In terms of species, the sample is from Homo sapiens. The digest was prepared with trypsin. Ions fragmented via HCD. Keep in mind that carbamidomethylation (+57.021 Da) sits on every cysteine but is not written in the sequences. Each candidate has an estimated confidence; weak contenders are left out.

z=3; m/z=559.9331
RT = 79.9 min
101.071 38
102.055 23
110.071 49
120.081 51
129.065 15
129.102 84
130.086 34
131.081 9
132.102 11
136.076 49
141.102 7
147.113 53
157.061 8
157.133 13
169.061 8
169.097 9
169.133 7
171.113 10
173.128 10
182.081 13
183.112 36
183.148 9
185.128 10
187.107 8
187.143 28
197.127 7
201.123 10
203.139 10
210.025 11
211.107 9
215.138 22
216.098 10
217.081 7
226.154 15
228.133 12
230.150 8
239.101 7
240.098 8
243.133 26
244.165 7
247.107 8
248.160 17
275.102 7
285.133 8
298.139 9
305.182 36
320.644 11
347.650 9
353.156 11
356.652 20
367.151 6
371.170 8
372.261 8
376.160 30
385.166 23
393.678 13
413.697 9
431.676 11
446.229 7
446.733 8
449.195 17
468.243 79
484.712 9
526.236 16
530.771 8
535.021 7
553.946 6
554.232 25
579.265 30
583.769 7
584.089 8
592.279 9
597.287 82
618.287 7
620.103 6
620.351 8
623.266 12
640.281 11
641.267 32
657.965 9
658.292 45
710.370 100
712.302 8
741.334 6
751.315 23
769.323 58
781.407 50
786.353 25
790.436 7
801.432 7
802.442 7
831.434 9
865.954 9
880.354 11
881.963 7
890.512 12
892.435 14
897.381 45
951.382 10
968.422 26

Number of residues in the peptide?
Its length is 15 residues.

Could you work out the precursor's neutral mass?
Take the m/z, subtract 1.00728, multiply what remains by 3, and you get 1676.777 Da.

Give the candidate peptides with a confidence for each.
[-17.0265]-QGTFHSQQALEYGTK [near certain, 99%]

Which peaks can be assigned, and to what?
101.071 [imm(Q)]; 102.055 [imm(E)]; 110.071 [imm(H)]; 120.081 [imm(F)]; 129.102 [y1-H2O+]; 130.086 [y1-NH3+]; 136.076 [imm(Y)]; 147.113 [y1+]; 157.133 [internal-AL-CO]; 169.061 [b2+]; 185.128 [internal-AL]; 215.138 [internal-LE-CO]; 216.098 [internal-SQ]; 230.150 [y2-H2O+]; 243.133 [internal-LE]; 248.160 [y2+]; 285.133 [internal-FH]; 305.182 [y3+]; 353.156 [internal-HSQ]; 376.160 [b7-H2O++]; 385.166 [b7++]; 446.229 [y8-H2O++]; 446.733 [y8-H2O++ M+1]; 449.195 [b8++]; 468.243 [y4+]; 484.712 [b9++]; 526.236 [a5+]; 554.232 [b5+]; 597.287 [y5+]; 641.267 [b6+]; 710.370 [y6+]; 741.334 [a7+]; 751.315 [b7-H2O+]; 769.323 [b7+]; 781.407 [y7+]; 880.354 [b8-NH3+]; 892.435 [y8-NH3+]; 897.381 [b8+]; 968.422 [b9+]

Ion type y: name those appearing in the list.
y1, y2, y3, y4, y5, y6 and y7.